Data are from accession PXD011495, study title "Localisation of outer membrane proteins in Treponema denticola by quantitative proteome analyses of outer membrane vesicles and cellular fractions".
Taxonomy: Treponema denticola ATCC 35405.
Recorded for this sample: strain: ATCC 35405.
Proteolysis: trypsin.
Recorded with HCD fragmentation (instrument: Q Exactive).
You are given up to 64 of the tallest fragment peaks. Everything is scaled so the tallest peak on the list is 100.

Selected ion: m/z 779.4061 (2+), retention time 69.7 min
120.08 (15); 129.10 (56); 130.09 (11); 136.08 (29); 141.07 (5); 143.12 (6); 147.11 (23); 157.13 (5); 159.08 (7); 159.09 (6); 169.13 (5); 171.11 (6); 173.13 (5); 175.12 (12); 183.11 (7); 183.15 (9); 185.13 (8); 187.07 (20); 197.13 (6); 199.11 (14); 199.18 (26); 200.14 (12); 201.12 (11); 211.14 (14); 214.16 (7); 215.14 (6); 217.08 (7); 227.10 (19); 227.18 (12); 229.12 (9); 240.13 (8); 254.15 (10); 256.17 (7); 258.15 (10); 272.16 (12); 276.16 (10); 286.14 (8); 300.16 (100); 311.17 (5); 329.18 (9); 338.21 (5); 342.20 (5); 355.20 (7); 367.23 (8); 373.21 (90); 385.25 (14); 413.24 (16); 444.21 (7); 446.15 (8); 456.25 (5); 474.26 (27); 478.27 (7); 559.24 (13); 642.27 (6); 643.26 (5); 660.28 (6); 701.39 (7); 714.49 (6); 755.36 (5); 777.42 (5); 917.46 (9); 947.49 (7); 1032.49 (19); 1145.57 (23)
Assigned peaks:
147.11: y1
276.16: y2
373.21: y3
474.26: y4
701.39: y6
917.46: y8
1032.49: y9
1145.57: y10
187.07: b2
300.16: b3
413.24: b4
129.10: y1-H2O
130.09: y1-NH3
258.15: y2-H2O
355.20: y3-H2O
456.25: y4-H2O
159.08: a2
272.16: a3
385.25: a4
171.11: internal-TP-CO
197.13: internal-LT-H2O
199.11: internal-TP
199.18: internal-LI-CO
201.12: internal-DL-CO
215.14: internal-LT
217.08: internal-DT
227.10: internal-PE
227.18: internal-LI
229.12: internal-DL
311.17: internal-NLT-H2O
329.18: internal-NLT
444.21: internal-TDNL
446.15: internal-DTDN
Hits:
1. ADLIIDTDNLTPEK (confidence 99%)
Molecular formula: C67H112N16O26 | Calculated mass: 1556.7934 Da | Precursor error: +2.7 ppm | Explained intensity: 71% | Bond coverage: 10 of 13 | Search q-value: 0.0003 | Protein: Cytidylate kinase (cmk, Q73NR5) | Protein positions: 158-171 | Organism: Treponema denticola | Observed mass: 1556.798 Da